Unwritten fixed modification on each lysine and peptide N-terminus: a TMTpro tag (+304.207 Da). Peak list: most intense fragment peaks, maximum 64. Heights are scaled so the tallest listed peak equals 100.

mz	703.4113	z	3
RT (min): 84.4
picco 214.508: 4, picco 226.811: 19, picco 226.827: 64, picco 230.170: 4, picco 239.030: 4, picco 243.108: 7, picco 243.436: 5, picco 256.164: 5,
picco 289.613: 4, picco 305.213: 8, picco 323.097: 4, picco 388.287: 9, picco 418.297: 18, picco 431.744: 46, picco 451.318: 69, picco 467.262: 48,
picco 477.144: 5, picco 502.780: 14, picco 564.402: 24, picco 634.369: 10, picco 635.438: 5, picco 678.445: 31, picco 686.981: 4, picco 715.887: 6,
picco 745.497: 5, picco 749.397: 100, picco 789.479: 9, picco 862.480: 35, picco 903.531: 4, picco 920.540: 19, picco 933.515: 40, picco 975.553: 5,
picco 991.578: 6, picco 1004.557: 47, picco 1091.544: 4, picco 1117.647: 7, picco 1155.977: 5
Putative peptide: ITDDLAALANQNLK
Probability: 99%
Modifications: only the fixed ones; Elemental formula: C80[13C]14H160N20[15N]4O29; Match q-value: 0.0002; Protein: Cell wall surface anchor family protein (Bd1449, Q6MN16); Position in protein: 319-332; Species: Bdellovibrio bacteriovorus; Residues the ladder does not order: T2-D3, N10-Q11
Annotation: 243.11 (int NQ), 256.16 (int LAA), 305.21 (whole tag), 418.30 (b1), 451.32 (y1), 564.40 (y2), 634.37 (b3), 678.45 (y3), 749.40 (b4), 789.48 (y4-NH3), 862.48 (b5), 920.54 (y5), 933.52 (b6), 991.58 (y6), 1004.56 (b7), 1117.65 (b8)

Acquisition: Source organism: Bdellovibrio bacteriovorus HD100. The sample was digested using trypsin. What were the spectra measured on? Orbitrap Fusion Lumos.